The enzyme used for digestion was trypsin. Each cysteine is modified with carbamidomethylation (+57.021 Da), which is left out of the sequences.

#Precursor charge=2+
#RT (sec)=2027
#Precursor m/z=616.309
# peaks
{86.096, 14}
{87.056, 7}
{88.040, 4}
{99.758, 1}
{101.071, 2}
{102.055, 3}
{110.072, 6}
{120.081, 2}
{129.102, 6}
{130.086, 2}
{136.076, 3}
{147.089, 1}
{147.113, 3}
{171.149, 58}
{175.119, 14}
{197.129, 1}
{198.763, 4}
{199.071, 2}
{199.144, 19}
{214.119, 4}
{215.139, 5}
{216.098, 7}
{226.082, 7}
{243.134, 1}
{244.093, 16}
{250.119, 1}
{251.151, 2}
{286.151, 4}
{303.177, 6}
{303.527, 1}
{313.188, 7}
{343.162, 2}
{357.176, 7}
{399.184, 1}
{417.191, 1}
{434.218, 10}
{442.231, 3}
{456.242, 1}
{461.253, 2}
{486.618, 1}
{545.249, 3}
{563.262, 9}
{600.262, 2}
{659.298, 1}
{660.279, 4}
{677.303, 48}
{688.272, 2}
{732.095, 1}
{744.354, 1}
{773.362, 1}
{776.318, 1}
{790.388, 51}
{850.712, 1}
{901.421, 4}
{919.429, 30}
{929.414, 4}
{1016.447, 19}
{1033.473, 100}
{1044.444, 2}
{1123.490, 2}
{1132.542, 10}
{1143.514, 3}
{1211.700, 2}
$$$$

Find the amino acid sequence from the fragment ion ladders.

The precursor, m/z 616.309 with charge state 2+, has neutral mass 1230.603 Da.

y series read C-terminus first; origin at water plus a proton (19.018):
y1 175.119: +156.101 = R
y2 303.177: +128.058 = Q
y3 434.218: +131.041 = M
y4 563.262: +129.044 = E
y5 677.303: +114.041 = N
y6 790.388: +113.085 = L/I
y7 919.429: +129.041 = E
y8 1033.473: +114.044 = N
y9 1132.542: +99.069 = V
Whole peptide (MH+) minus the last y ion: 99.07 = V

b ions in order from the N-terminus, measured from a proton (1.007):
b2 199.144: +198.137 = perhaps V + V
b3 313.188: +114.044 = N
b4 442.231: +129.043 = E

Record: peptide VVNELNEMQR, matched; mass 1230.603 Da, calculated. The mass differences alone cannot distinguish L from I.

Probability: 99%
What each peak is: 86.096 is immonium L/I; 87.056 is immonium N; 101.071 is immonium Q; 102.055 is immonium E; 171.149 is a_2; 175.119 is y_1; 199.144 is b_2; 214.119 is int(VN); 215.139 is int(EL-CO); 216.098 is int(NE-CO); 226.082 is int(NE-H2O); 243.134 is int(EL); 244.093 is int(NE); 286.151 is y_2-NH3; 303.177 is y_2; 313.188 is b_3; 343.162 is int(VNE); 357.176 is int(NEL); 417.191 is y_3-NH3; 434.218 is y_3; 442.231 is b_4; 456.242 is int(VNEL); 545.249 is y_4-H2O; 563.262 is y_4; 659.298 is y_5-H2O; 660.279 is y_5-NH3; 677.303 is y_5; 773.362 is y_6-NH3; 790.388 is y_6; 901.421 is y_7-H2O; 919.429 is y_7; 1016.447 is y_8-NH3; 1033.473 is y_8; 1132.542 is y_9